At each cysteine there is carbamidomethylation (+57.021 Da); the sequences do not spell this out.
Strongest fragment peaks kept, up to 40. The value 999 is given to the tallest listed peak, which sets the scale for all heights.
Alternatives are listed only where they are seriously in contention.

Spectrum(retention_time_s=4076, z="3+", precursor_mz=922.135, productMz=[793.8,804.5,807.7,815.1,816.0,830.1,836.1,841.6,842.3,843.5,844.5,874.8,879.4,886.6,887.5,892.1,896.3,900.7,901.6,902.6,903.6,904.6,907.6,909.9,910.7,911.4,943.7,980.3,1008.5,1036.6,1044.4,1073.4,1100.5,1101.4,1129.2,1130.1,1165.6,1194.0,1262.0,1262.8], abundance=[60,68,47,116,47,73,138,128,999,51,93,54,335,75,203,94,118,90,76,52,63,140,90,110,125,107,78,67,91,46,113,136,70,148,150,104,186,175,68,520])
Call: none found
Observed mass: 2763.383 Da

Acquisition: Species of origin: Mus musculus. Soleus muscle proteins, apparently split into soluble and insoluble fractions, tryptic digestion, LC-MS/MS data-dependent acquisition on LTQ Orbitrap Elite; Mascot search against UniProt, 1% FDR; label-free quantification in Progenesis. The digesting enzyme was trypsin. Instrument: LTQ Orbitrap Elite (fragmentation by CID). Fragment m/z values are accurate only to about 0.5.